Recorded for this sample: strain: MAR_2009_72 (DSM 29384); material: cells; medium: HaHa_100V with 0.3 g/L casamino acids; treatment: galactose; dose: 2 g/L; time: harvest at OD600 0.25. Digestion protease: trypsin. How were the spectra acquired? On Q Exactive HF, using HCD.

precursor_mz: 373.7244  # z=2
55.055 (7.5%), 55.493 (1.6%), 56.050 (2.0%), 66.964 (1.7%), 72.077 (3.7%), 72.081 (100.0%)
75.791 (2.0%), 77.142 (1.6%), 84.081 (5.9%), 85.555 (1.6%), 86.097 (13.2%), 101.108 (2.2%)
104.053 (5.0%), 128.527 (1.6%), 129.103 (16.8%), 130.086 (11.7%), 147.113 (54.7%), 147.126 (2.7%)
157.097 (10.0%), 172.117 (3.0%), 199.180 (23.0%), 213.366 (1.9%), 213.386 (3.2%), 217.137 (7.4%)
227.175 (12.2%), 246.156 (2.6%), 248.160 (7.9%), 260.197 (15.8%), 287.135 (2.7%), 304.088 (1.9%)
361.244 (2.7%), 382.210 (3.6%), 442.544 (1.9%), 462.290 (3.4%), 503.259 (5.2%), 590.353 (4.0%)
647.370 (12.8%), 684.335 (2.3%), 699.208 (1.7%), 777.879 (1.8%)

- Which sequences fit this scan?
  VGGATLTK
Est. probability: 99%

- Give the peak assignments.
  - 147.113: y1
- 248.160: y2
- 361.244: y3
- 462.290: y4
- 590.353: y6
- 647.370: y7
- 157.097: b2
- 130.086: y1-NH3
- 129.103: a2
- 287.135: int. GGAT
- 72.081: imm V
- 84.081: imm K-NH3
- 86.097: imm L/I
- 101.108: imm K